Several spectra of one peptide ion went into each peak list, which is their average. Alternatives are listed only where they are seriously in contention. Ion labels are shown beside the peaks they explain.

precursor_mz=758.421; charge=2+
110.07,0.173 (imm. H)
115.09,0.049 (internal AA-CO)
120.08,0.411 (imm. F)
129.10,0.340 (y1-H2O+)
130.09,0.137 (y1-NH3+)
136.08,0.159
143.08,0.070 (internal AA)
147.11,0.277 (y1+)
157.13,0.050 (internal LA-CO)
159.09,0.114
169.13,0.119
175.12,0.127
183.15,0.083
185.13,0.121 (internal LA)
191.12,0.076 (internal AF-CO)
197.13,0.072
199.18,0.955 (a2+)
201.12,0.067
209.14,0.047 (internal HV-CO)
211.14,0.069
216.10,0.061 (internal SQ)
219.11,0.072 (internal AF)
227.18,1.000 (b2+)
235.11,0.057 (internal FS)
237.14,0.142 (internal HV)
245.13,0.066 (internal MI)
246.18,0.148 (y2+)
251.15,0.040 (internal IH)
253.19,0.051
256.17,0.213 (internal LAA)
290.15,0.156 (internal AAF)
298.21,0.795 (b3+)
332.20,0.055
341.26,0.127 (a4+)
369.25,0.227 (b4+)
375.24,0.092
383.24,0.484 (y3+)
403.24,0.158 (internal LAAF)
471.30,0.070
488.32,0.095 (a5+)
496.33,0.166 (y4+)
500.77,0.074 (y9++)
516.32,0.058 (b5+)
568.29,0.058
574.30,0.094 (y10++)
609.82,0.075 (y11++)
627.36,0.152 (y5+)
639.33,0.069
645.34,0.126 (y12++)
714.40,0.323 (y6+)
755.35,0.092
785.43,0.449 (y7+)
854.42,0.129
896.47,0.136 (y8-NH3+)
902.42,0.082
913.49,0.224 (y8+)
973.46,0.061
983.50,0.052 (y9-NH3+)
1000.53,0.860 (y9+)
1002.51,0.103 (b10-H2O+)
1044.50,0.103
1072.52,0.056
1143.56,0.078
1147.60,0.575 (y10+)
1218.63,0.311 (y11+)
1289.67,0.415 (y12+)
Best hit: LLAAFSQASMIHVK [0.99]
PTMs: none
Molecular formula: C69H114N18O18S
Calculated monoisotopic mass: 1514.8279 Da
Intensity explained: 86%
Cleavages seen: 12 of 13
Protein's organism: Escherichia coli
Stretches of unproven order: none

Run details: Sample organism: Escherichia coli. Acquired with HCD fragmentation.